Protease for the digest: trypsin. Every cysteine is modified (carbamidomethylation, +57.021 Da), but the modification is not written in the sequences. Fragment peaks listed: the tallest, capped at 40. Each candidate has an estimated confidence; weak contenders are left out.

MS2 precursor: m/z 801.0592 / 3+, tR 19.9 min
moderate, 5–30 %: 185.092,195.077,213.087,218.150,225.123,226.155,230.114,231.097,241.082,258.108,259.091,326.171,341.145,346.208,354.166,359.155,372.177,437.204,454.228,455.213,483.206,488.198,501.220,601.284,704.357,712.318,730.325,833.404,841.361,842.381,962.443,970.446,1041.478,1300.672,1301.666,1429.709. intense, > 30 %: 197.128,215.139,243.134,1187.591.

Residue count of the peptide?
Length: 20 residues.

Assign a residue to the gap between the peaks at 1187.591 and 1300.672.
The gap is 113.081, which matches leucine or isoleucine (L/I), residue mass 113.084.

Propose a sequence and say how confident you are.
ELETQEELEIPKEETQEQAK
ID confidence: 0.99
Could also be: n/a

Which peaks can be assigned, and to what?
[(213.087, "int(ET-H2O)"), (215.139, "a2"), (218.150, "y2"), (225.123, "b2-H2O"), (226.155, "int(PK)"), (230.114, "int(TQ)"), (231.097, "int(ET)"), (241.082, "int(EE-H2O)"), (243.134, "b2"), (258.108, "int(QE)"), (259.091, "int(EE)"), (341.145, "int(ETQ-H2O)"), (346.208, "y3"), (354.166, "b3-H2O"), (359.155, "int(ETQ)"), (372.177, "b3"), (455.213, "b4-H2O"), (488.198, "int(ETQE)"), (501.220, "int(EELE)"), (601.284, "b5"), (704.357, "y6"), (712.318, "b6-H2O"), (730.325, "b6"), (833.404, "y7"), (841.361, "b7-H2O"), (962.443, "y8"), (1187.591, "y10"), (1300.672, "y11"), (1301.666, "y11 13C"), (1429.709, "y12")]

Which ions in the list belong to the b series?
b2, b3, b5 and b6.

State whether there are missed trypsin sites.
Missed after K12; count 1.